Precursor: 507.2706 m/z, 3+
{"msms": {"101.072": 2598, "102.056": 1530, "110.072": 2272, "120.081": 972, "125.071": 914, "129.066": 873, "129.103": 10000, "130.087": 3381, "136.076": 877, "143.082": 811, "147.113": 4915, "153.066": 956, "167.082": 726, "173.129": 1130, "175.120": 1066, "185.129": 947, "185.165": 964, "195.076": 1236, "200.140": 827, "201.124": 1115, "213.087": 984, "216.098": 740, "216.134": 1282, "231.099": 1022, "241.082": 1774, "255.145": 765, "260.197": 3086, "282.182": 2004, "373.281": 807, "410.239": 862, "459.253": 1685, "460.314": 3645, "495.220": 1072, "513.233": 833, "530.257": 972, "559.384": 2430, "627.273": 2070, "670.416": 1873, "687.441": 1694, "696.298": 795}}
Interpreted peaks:
- 129.103: y1-H2O
- 147.113: y1
- 460.314: y4
- 130.087: y1-NH3
- 260.197: y2
- 101.072: immonium Q
- 559.384: y5
- 627.273: b6-H2O
- 670.416: y6-NH3
- 241.082: b2-H2O
- 687.441: y6
- 102.056: a1
- 216.134: int. SK
- 173.129: int. SL-CO
- 201.124: int. SL
- 231.099: a2
- 513.233: b5-H2O
- 373.281: y3
Ranked matches: {"EESKGNSTQVSLIK": "90%"}
Mods: none; Formula: C63H110N18O25; Calculated mass: 1518.7890 Da; Mass error: +0.7 ppm; Bond coverage: 6 of 13; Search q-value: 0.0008; From protein: 14-3-3 family protein 7 (nfh-2, Q7RVK6); Protein's organism: Neurospora crassa; Order not shown by the fragments: E1-T8

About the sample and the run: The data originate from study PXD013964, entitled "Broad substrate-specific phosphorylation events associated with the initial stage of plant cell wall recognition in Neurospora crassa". The origin of the sample is Neurospora crassa. Sample details: strain: FGSC 2489; genotype: wild type; medium: Vogel's salts, pre-grown on 2% sucrose; treatment: cellobiose; dose: 0.5%; time: 2 minute. The enzyme used for digestion was trypsin. Spectra from Q Exactive.